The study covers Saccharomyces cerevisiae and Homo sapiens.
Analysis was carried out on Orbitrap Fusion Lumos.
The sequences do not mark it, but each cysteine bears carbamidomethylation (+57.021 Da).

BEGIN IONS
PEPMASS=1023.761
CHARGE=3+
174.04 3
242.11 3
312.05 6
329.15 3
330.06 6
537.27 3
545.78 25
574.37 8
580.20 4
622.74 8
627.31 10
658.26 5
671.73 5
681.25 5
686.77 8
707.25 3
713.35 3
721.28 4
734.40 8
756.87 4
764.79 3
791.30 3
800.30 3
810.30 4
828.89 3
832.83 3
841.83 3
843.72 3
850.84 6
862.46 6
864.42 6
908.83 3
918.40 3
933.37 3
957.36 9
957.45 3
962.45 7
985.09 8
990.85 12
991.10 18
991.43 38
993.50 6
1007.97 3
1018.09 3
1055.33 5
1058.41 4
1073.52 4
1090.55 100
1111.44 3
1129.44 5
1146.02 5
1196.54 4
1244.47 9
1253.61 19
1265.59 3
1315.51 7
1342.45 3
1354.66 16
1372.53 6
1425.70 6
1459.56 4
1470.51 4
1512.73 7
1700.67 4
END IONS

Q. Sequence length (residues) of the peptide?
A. Peptide length = 27 residues.

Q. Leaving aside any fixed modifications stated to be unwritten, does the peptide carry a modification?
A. Yes, specifically phosphorylation on S1.

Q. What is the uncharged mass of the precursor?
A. Using (m/z − 1.00728) × 3, the mass is 3068.261 Da.

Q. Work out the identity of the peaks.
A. 537.27 = y(9)-NH3++ | 545.78 = y(9)++ | 574.37 = y(5) | 580.20 = b(5)-H3PO4 | 622.74 = b(11)-H3PO4++ | 627.31 = y(10)++ | 658.26 = b(12)-H3PO4++ | 671.73 = b(11)++ | 681.25 = b(6)-H3PO4 | 686.77 = b(13)-H3PO4++ | 707.25 = b(12)++ | 713.35 = y(12)++ | 734.40 = y(6) | 756.87 = y(13)++ | 828.89 = y(15)++ | 862.46 = y(7) | 864.42 = y(16)++ | 908.83 = b(17)++ | 957.36 = b(8)-H3PO4 | 957.45 = y(18)++ | 991.10 = precursor-H3PO4+++ | 991.43 = precursor-H3PO4+++ isotope | 993.50 = y(8) | 1007.97 = y(19)++ | 1018.09 = precursor-NH3+++ | 1055.33 = b(8) | 1058.41 = b(9)-H3PO4 | 1073.52 = y(9)-NH3 | 1090.55 = y(9) | 1129.44 = b(10)-H3PO4 | 1146.02 = y(21)++ | 1196.54 = y(22)++ | 1244.47 = b(11)-H3PO4 | 1253.61 = y(10) | 1315.51 = b(12)-H3PO4 | 1342.45 = b(11) | 1354.66 = y(11) | 1372.53 = b(13)-H3PO4 | 1425.70 = y(12) | 1459.56 = b(14)-H3PO4 | 1470.51 = b(13) | 1512.73 = y(13)

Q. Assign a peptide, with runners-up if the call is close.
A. S[Phospho]DEEHTFETADAGSSATYPMQCSALRK
Conf.: probable
Other contenders: none found

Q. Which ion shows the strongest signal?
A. m/z 1090.55 = y(9); the last 9 residues (PMQCSALRK), charge 1+.

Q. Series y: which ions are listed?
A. y5, y6, y7, y8, y9, y10, y11, y12, y13, y15, y16, y18, y19, y21 and y22.

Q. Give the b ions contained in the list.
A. b8, b11, b12, b13 and b17.